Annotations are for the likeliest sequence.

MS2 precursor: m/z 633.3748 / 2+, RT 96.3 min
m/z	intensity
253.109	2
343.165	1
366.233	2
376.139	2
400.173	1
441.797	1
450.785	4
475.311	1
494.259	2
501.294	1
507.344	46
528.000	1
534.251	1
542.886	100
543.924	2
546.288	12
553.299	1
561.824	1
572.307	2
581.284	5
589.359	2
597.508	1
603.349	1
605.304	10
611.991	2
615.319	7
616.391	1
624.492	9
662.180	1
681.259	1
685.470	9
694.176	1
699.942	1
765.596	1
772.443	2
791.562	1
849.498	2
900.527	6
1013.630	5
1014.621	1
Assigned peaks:
m/z 253.109: y2 +AY
m/z 494.259: y4 +QI
m/z 581.284: y5 +S
m/z 685.470: b5
m/z 772.443: b6 +S
m/z 900.527: b7 +Q
m/z 1013.630: b8 +I
m/z 1014.621: b8 isotope
Call: [TMT6plex]-SLAALSQIAY
Assignment confidence: 0.85
Alternative assignments: none
Calculated mass: 1264.7230 Da
Explained intensity: 13%
Bond coverage: 4 of 9
Protein's organism: Homo sapiens
Measured neutral mass: 1264.735 Da
Specificity: one end was not made by the enzyme
Order not shown by the fragments: S1-L5, A9-Y10

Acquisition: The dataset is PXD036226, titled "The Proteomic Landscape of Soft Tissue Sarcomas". The sample originates from Homo sapiens. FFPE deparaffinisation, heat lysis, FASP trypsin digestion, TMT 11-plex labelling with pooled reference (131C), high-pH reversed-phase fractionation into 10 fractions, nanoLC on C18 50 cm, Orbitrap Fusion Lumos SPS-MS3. Recorded for this sample: material: formalin-fixed paraffin-embedded tumour tissue; clinical group: soft tissue sarcoma; mixed: 10 sarcoma patient samples plus pooled reference; fraction: high-pH fraction 04. The protease used was trypsin. The instrument in this experiment was Orbitrap Fusion Lumos; ions were fragmented by CID.